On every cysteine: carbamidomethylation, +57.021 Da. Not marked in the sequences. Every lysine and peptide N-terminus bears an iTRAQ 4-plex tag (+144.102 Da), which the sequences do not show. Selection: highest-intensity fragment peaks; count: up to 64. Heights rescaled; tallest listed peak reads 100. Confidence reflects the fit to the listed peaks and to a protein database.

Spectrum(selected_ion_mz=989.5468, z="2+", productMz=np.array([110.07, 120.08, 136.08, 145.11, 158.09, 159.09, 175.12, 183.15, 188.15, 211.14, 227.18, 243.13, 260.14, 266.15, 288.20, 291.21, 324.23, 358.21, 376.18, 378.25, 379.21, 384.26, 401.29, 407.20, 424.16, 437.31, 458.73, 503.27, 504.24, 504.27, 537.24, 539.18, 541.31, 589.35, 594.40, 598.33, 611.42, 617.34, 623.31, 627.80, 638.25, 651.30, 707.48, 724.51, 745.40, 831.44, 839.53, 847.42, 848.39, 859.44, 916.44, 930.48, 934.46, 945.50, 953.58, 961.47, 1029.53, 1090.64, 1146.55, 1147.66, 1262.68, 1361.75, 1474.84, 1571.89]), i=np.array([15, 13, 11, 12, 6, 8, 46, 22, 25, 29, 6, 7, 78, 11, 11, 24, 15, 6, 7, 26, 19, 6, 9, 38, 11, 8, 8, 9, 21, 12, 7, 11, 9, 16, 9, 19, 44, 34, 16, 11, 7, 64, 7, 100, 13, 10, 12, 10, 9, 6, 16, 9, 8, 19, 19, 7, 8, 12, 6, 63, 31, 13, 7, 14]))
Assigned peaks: 110.07 [imm(H)] | 120.08 [imm(F)] | 145.11 [whole tag] | 158.09 [y1-NH3] | 175.12 [y1] | 183.15 [int(PL-CO)] | 211.14 [int(PL)] | 227.18 [int(LL)] | 260.14 [b1] | 288.20 [y2] | 324.23 [int(LPL)] | 358.21 [int(FPL)] | 379.21 [a2] | 384.26 [y3-NH3] | 401.29 [y3] | 407.20 [b2] | 424.16 [int(DGHN)] | 437.31 [int(LPLL)] | 589.35 [a4] | 594.40 [y5-NH3] | 611.42 [y5] | 617.34 [b4] | 627.80 [b10²⁺] | 707.48 [y6-NH3] | 724.51 [y6] | 831.44 [b6] | 839.53 [y7] | 953.58 [y8] | 1090.64 [y9] | 1147.66 [y10] | 1262.68 [y11] | 1361.75 [y12] | 1474.84 [y13] | 1571.89 [y14]
Candidate: DFPLVDGHNDLPLLLR
Est. probability: 0.99
PTMs: only the fixed ones | Monoisotopic mass: 1977.0805 Da | Error: -0.8 ppm | Share of listed intensity explained: 65% | Cleavages seen: 14 of 15 | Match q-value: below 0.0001 | Source protein: Dipeptidase 3 (Dpep3, Q9DA79) | Protein positions: 87-102 | Order not shown by the fragments: P12-L13

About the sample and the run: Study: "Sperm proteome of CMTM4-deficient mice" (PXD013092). The sample comes from Mus musculus. Sample details: material: sperm; itraq mix: Cmtm4 knockout and wild type. The digest was prepared with trypsin. The mass spectrometer was Q Exactive.